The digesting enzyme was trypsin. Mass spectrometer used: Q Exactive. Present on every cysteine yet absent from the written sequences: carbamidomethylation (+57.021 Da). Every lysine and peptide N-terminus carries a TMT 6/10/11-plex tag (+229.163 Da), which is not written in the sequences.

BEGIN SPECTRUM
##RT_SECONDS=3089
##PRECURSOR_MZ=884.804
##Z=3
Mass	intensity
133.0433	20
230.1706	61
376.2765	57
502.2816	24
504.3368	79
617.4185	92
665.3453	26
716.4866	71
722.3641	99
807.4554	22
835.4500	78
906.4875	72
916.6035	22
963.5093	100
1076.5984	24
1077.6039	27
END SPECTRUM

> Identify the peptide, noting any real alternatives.
  SGQYGLAGICNGGGGASSIVIQK: 0.99

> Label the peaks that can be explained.
133.0433	immonium C(cam)
230.1706	tag ion
376.2765	y1
502.2816	b3
504.3368	y2
617.4185	y3
665.3453	b4
716.4866	y4
722.3641	b5
807.4554	a6
835.4500	b6
906.4875	b7
916.6035	y6
963.5093	b8
1076.5984	b9
1077.6039	b9 13C

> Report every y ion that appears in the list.
y1, y2, y3, y4 and y6.

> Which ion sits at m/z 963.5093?
m/z 963.5093 is labelled b8, which refers to the first 8 residues (SGQYGLAG), charge 1+.

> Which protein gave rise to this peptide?
Acetyl-CoA acetyltransferase, mitochondrial (acat1, Q6AZA0), residues 397 to 419.

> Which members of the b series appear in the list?
b3, b4, b5, b6, b7, b8 and b9.